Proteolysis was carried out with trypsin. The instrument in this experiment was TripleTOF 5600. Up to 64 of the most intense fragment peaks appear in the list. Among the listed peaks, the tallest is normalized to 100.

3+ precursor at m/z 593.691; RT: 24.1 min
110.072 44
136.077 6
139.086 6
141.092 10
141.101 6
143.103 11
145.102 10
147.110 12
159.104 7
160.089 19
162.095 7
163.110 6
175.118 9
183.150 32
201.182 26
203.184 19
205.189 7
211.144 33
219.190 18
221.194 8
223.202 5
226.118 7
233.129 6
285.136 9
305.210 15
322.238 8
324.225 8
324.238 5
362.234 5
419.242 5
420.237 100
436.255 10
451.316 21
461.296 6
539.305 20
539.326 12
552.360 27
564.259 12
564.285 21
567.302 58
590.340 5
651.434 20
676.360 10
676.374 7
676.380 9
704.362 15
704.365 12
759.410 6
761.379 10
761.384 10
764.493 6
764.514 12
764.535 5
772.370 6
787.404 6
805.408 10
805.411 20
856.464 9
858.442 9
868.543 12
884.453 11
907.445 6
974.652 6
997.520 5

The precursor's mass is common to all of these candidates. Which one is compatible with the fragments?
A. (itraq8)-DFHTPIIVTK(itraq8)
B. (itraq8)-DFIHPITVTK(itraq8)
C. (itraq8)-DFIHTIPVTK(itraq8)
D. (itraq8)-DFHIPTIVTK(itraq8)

A

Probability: 99%
Labelled peaks: 110.072 = imm H, 183.150 = int(PI-CO), 211.144 = int(PI), 285.136 = int(FH), 305.210 = cleaved tag, 324.225 = int(PII), 420.237 = b1, 451.316 = y1, 539.305 = a2, 552.360 = y2, 567.302 = b2, 651.434 = y3, 676.374 = a3, 704.365 = b3, 764.514 = y4, 787.404 = b4-H2O, 805.411 = b4, 884.453 = b5-H2O, 974.652 = y6